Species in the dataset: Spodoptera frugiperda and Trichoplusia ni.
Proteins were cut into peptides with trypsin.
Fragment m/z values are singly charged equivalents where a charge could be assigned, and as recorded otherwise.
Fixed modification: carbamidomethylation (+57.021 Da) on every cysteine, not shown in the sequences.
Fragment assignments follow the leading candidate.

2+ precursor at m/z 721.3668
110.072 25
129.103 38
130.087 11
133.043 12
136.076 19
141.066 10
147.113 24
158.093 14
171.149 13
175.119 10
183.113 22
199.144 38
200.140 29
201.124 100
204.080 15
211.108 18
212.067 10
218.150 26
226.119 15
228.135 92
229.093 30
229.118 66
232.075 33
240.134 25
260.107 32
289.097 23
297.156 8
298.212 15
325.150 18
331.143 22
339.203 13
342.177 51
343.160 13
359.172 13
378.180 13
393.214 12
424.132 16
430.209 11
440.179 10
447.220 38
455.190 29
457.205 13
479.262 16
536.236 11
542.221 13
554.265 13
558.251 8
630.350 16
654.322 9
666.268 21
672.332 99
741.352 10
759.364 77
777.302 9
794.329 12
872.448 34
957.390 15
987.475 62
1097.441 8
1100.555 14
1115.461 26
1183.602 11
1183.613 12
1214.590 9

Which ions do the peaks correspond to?
y_1 = 147.113, y_2 = 218.150, y_5 = 447.220, y_7 = 672.332, y_8 = 759.364, y_9 = 872.448, y_10 = 987.475, y_11 = 1100.555, b_2 = 228.135, b_3 = 342.177, y_1-H2O = 129.103, y_1-NH3 = 130.087, y_2-NH3 = 201.124, y_6-NH3 = 558.251, y_7-H2O = 654.322, y_8-H2O = 741.352, b_2-NH3 = 211.108, b_3-NH3 = 325.150, a_2 = 200.140, internal PQ = 226.119, internal NN = 229.093, internal LD = 229.118, internal NLD = 343.160, internal PQGGD = 455.190, internal NNLD = 457.205

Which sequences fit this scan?
INNLDISPQGGDAK
Chance of being right: 99%
Also possible: n/a

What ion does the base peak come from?
The signal at m/z 201.124 is annotated y_2-NH3: the last 2 residues (AK), charge 1+ after loss of ammonia.

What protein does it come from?
SFRICE_000875 (SFRICE_000875, A0A2H1VWQ8, Spodoptera frugiperda), residues 924 to 937; number of other genes with the same peptide: 1.